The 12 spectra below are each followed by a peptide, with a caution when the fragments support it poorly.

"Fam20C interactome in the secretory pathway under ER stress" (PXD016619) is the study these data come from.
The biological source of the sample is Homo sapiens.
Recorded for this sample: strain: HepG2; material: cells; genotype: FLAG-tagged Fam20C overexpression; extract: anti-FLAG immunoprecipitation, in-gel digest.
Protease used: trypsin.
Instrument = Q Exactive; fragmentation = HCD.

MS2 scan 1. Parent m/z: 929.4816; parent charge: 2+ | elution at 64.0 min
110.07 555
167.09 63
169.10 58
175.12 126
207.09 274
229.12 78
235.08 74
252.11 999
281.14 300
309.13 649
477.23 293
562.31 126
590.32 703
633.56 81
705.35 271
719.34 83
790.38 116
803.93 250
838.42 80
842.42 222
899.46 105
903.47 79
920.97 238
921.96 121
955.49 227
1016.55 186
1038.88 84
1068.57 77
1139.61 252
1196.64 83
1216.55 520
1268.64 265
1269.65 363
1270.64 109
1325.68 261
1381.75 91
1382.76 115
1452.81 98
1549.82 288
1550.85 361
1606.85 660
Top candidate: HNPAIE[+57.0215]ALLHDLSSQR
Match confidence: 0.50
Annotated peaks: [(252.11, "b2"), (590.32, "y5"), (1606.85, "y14"), (110.07, "imm(H)"), (1269.65, "b11+i"), (705.35, "y6"), (1268.64, "b11"), (1325.68, "y11"), (1139.61, "y10"), (803.93, "y14²⁺"), (920.97, "p-NH3²⁺"), (955.49, "y8"), (842.42, "y7"), (1016.55, "b9"), (175.12, "y1"), (790.38, "b7"), (719.34, "b6"), (903.47, "b8"), (229.12, "internal DL"), (1068.57, "y9"), (235.08, "b2-NH3"), (169.10, "internal PA")]

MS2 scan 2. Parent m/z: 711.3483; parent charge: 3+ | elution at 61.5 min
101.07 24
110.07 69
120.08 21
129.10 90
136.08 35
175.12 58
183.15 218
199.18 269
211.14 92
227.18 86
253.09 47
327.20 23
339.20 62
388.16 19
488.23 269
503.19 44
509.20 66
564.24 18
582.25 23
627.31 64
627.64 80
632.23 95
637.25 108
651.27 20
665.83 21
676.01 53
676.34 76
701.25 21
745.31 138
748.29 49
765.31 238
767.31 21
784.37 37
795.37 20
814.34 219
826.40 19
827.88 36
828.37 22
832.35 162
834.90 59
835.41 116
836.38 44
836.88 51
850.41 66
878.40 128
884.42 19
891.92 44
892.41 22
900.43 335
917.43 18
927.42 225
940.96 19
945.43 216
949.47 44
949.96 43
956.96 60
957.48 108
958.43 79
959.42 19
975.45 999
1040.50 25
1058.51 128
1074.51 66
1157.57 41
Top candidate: YSHDELSILVPLQQC[+57.0215]C[+71.0371]R
Match confidence: 0.90
Annotated peaks: [(975.45, "y7"), (199.18, "internal IL-CO"), (488.23, "y7²⁺"), (765.31, "y5"), (927.42, "b8-H2O"), (814.34, "b7-H2O"), (183.15, "internal PL-CO"), (945.43, "b8"), (832.35, "b7"), (745.31, "b6"), (1058.51, "b9"), (878.40, "y6"), (637.25, "y4"), (632.23, "b5"), (211.14, "internal PL"), (227.18, "internal IL"), (958.43, "y7-NH3"), (110.07, "imm(H)"), (509.20, "y3"), (1074.51, "y8"), (339.20, "internal PLQ"), (175.12, "y1"), (748.29, "y5-NH3"), (253.09, "internal HD"), (503.19, "b4"), (136.08, "imm(Y)"), (1040.50, "b9-H2O"), (101.07, "imm(Q)"), (388.16, "b3"), (917.43, "a8")]

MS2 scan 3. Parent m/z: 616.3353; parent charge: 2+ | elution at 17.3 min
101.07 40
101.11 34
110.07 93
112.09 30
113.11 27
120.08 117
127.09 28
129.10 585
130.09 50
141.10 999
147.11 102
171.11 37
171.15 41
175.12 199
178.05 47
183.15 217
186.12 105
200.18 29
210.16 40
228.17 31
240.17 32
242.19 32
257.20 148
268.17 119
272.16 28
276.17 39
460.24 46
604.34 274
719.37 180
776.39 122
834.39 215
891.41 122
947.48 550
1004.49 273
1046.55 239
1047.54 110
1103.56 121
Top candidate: KVIDD[+57.0215]TNITR
Match confidence: 0.55
Alternative assignments: KVID[+57.0215]DTNITR, probability 0.20
Too few site-determining ions to place the modification firmly.
Annotated peaks for the first candidate: [(604.34, "y5"), (1004.49, "y8"), (175.12, "y1"), (776.39, "y6"), (891.41, "y7"), (1103.56, "y9"), (210.16, "b2-H2O"), (276.17, "y2"), (101.11, "a1"), (228.17, "b2"), (112.09, "imm(R-NH3)"), (200.18, "a2")]

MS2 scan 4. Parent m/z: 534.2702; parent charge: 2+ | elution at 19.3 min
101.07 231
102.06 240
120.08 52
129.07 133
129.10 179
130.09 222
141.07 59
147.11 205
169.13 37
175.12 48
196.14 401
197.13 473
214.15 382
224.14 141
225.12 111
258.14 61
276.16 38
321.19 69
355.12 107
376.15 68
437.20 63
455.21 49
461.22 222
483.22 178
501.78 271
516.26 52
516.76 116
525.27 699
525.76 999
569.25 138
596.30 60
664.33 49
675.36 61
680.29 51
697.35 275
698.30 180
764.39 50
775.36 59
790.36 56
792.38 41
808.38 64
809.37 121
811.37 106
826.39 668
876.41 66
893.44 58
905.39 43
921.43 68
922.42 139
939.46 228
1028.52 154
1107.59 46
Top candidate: none found

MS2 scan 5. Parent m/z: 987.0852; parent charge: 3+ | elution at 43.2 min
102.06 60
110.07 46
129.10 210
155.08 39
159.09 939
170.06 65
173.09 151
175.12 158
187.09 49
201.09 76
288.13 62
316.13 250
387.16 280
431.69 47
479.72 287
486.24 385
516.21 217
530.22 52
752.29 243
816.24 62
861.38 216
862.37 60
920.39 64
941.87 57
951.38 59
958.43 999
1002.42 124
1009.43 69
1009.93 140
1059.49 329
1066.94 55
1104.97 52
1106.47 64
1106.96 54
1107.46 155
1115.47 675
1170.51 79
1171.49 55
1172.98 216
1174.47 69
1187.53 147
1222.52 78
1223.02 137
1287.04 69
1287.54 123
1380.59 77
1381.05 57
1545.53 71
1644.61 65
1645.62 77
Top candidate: AEWEVDPDYC[+57.0215]EEVKQTPPYDSSHR, carrying a sodium ion in place of a proton (+21.982 Da) at an undetermined site
Match confidence: 0.90
Annotated peaks: [(958.43, "y8"), (159.09, "imm(W)"), (1115.47, "y18²⁺"), (486.24, "y4"), (1059.49, "y9"), (479.72, "y8²⁺"), (387.16, "b3"), (316.13, "internal EW"), (516.21, "b4"), (1172.98, "y19²⁺"), (861.38, "y7"), (175.12, "y1"), (173.09, "a2"), (1187.53, "y10"), (1009.93, "y16²⁺+i"), (1223.02, "y20²⁺+i"), (1287.54, "y21²⁺+i"), (1170.51, "y10-NH3"), (1222.52, "y20²⁺"), (1645.62, "b13+i"), (201.09, "b2"), (1545.53, "b12"), (1287.04, "y21²⁺"), (1009.43, "y16²⁺"), (1644.61, "b13"), (1106.47, "y18-H2O²⁺"), (920.39, "y22³⁺"), (288.13, "internal EW-CO"), (102.06, "imm(E)"), (941.87, "b15-H2O²⁺"), (1066.94, "y17²⁺"), (1171.49, "b19-NH3²⁺"), (1106.96, "y18-NH3²⁺"), (530.22, "internal WEVD"), (110.07, "imm(H)")]

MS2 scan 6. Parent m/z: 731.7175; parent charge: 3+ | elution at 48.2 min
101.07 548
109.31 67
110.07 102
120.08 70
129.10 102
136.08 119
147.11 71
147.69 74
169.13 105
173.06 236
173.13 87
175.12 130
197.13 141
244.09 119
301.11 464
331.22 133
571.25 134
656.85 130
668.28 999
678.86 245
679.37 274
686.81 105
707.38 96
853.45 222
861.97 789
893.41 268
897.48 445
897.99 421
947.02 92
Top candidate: GDQVAPVLYQP[+15.9949]HLEALDRR
Match confidence: 0.20
Alternative assignments: GDQVAPVLYQPH[+15.9949]LEALDRR, probability 0.10; GDQVAP[+15.9949]VLYQPHLEALDRR, probability 0.05
Too few site-determining ions to place the modification firmly.
Annotated peaks for the first candidate: [(861.97, "y14²⁺"), (101.07, "imm(Q)"), (301.11, "b3"), (897.48, "y15²⁺"), (173.06, "b2"), (853.45, "y14-NH3²⁺"), (197.13, "internal PV"), (331.22, "y2"), (175.12, "y1"), (136.08, "imm(Y)"), (244.09, "internal DQ"), (169.13, "internal PV-CO"), (110.07, "imm(H)"), (707.38, "y11²⁺"), (947.02, "y16²⁺")]

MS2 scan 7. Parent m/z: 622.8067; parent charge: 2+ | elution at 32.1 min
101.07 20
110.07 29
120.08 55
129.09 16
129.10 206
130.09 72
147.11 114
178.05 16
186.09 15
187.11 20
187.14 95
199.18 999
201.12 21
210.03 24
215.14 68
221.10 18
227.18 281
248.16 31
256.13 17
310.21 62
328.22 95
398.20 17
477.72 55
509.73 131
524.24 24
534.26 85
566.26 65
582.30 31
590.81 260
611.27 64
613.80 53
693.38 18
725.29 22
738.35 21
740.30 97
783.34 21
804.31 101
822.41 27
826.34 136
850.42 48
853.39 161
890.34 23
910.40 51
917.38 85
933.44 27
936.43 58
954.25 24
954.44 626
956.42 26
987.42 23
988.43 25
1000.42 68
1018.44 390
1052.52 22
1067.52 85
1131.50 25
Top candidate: LITLEEEM[+15.9949]TK with a sodium ion in place of a proton (+21.982 Da) (unlocalised)
Match confidence: 0.90
Annotated peaks: [(199.18, "a2"), (954.44, "y8-CH4SO"), (1018.44, "y8"), (227.18, "b2"), (590.81, "p-CH4SO²⁺"), (129.10, "y1-H2O"), (853.39, "y7-CH4SO"), (509.73, "y8²⁺"), (147.11, "y1"), (804.31, "y6"), (187.14, "internal IT-CO"), (328.22, "b3"), (1067.52, "y9-CH4SO"), (534.26, "y9-CH4SO²⁺"), (917.38, "y7"), (130.09, "y1-NH3"), (215.14, "internal IT"), (1000.42, "y8-H2O"), (566.26, "y9²⁺"), (310.21, "b3-H2O"), (477.72, "y8-CH4SO²⁺"), (613.80, "p-H2O²⁺"), (850.42, "b7"), (248.16, "y2"), (1131.50, "y9"), (524.24, "y4")]

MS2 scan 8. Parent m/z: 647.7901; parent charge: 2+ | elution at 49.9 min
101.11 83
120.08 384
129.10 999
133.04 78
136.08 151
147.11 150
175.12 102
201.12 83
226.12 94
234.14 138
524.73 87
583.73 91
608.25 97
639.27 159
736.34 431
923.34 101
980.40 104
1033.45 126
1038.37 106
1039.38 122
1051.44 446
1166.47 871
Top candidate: KDAEDWFFSK with a sodium ion in place of a proton (+21.982 Da) (unlocalised)
Match confidence: 0.90
Annotated peaks: [(129.10, "y1-H2O"), (1166.47, "y9"), (1051.44, "y8"), (120.08, "imm(F)"), (639.27, "p-NH3²⁺"), (147.11, "y1"), (234.14, "y2"), (1033.45, "y8-H2O"), (980.40, "y7"), (226.12, "b2-H2O"), (583.73, "y9²⁺"), (101.11, "a1")]

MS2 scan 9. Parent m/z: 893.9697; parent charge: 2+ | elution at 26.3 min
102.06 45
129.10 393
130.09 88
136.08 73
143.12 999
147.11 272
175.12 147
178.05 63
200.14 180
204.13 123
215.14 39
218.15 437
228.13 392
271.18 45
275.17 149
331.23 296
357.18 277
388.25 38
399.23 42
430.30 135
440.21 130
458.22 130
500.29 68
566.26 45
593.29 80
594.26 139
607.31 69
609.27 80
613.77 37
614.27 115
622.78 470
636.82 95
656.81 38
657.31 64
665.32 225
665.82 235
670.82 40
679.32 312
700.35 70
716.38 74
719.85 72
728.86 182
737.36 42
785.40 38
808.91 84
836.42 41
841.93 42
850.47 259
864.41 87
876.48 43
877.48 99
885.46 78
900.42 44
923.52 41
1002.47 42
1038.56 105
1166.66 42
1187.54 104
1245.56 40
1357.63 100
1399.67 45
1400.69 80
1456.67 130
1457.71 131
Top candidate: [+57.0215]-LGETYKDHENIVIAK
Match confidence: 0.85
Annotated peaks: [(143.12, "a1"), (622.78, "b10²⁺"), (218.15, "y2"), (129.10, "y1-H2O"), (228.13, "b2"), (679.32, "b11²⁺"), (331.23, "y3"), (357.18, "b3"), (147.11, "y1"), (728.86, "b12²⁺"), (200.14, "a2"), (430.30, "y4"), (458.22, "b4"), (440.21, "b4-H2O"), (614.27, "b10-NH3²⁺"), (1038.56, "y9"), (1357.63, "b11"), (130.09, "y1-NH3"), (864.41, "b7"), (808.91, "y14²⁺"), (885.46, "p-NH3²⁺"), (136.08, "imm(Y)"), (719.85, "b12-H2O²⁺"), (102.06, "imm(E)"), (1166.66, "y10"), (836.42, "a7"), (923.52, "y8"), (670.82, "b11-NH3²⁺"), (785.40, "b13²⁺"), (613.77, "b10-H2O²⁺")]

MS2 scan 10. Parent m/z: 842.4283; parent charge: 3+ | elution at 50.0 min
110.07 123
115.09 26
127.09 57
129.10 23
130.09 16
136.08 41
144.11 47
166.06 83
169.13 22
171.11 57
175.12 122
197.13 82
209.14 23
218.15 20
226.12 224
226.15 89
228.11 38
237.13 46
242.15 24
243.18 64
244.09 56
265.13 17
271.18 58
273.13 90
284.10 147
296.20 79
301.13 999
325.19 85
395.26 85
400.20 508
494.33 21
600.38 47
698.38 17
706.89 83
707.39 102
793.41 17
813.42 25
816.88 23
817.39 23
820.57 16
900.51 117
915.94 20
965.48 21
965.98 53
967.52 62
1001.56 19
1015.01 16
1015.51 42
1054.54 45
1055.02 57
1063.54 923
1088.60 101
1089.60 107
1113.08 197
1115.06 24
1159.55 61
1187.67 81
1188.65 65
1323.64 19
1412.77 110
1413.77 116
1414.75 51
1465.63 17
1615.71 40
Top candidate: YHVPVVVVPEGSASDTHEQAILR and a sodium ion in place of a proton (+21.982 Da), position not fixed by the fragments
Match confidence: 0.40
Annotated peaks: [(301.13, "b2"), (1063.54, "y20²⁺"), (400.20, "b3"), (1113.08, "y21²⁺"), (110.07, "imm(H)"), (175.12, "y1"), (273.13, "a2"), (395.26, "internal VPVV"), (197.13, "internal VP"), (296.20, "internal VPV"), (967.52, "y8"), (271.18, "y2-NH3"), (1055.02, "y20-NH3²⁺"), (600.38, "y5"), (237.13, "internal HV"), (1054.54, "y20-H2O²⁺"), (136.08, "imm(Y)"), (816.88, "y15²⁺"), (209.14, "internal HV-CO"), (169.13, "internal VP-CO"), (965.48, "y18²⁺"), (494.33, "internal PVVVV"), (915.94, "y17²⁺"), (1015.01, "y19²⁺")]

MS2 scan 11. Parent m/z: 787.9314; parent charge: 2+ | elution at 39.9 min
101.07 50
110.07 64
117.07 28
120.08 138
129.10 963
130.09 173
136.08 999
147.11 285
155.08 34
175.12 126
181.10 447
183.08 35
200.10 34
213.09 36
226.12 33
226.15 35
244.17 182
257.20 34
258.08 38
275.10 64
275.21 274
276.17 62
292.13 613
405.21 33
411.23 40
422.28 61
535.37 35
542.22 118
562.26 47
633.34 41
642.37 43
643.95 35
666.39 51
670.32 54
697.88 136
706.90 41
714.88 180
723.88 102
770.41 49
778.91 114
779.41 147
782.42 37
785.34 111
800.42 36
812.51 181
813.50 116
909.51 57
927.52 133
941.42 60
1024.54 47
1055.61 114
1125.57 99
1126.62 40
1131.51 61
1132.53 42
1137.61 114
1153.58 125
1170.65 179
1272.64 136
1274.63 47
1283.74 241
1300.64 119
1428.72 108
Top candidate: YQLDKDGVVLFKK with a sodium ion in place of a proton (+21.982 Da); the site is not settled
Match confidence: 0.90
Annotated peaks: [(136.08, "imm(Y)"), (129.10, "y1-H2O"), (292.13, "b2"), (147.11, "y1"), (275.21, "y2"), (1283.74, "y11"), (714.88, "b12²⁺"), (1170.65, "y10"), (130.09, "y1-NH3"), (779.41, "p-NH3²⁺"), (120.08, "imm(F)"), (697.88, "y12-NH3²⁺"), (1153.58, "b10"), (542.22, "b4"), (785.34, "b6"), (275.10, "b2-NH3"), (276.17, "internal FK"), (422.28, "y3"), (670.32, "b5"), (101.07, "imm(Q)"), (642.37, "y11²⁺"), (257.20, "y2-H2O"), (405.21, "b3")]

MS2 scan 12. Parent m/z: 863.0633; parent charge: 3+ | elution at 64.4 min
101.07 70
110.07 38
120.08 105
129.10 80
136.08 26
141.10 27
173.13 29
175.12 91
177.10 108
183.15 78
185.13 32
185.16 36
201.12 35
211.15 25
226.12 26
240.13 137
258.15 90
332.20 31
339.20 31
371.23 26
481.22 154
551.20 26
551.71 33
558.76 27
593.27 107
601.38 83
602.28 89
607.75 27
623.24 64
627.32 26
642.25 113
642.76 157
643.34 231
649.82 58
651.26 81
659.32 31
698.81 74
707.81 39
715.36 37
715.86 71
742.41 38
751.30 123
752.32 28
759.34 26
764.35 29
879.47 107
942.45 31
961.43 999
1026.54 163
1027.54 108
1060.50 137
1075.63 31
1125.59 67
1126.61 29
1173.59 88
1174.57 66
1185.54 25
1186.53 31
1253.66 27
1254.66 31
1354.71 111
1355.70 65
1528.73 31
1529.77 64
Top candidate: GFGKYS[+79.9663]HDELSILVPLQQC[+57.0215]C[+57.0215]R
Match confidence: 0.90
Annotated peaks: [(961.43, "y7"), (642.76, "b11-NH3²⁺"), (481.22, "y7²⁺"), (1060.50, "y8"), (751.30, "y5"), (177.10, "a2"), (120.08, "imm(F)"), (175.12, "y1"), (602.28, "b11-H3PO4²⁺"), (1173.59, "y9"), (651.26, "b11²⁺"), (183.15, "internal PL-CO"), (101.07, "imm(Q)"), (1355.70, "y11-H2O"), (623.24, "y4"), (707.81, "b12²⁺"), (110.07, "imm(H)"), (715.36, "b13-H3PO4²⁺"), (201.12, "internal LS"), (551.71, "b9²⁺+i"), (339.20, "internal PLQ"), (173.13, "internal LS-CO"), (764.35, "b13²⁺"), (558.76, "b10-H3PO4²⁺"), (607.75, "b10²⁺"), (551.20, "b9²⁺"), (136.08, "imm(Y)"), (211.15, "internal PL")]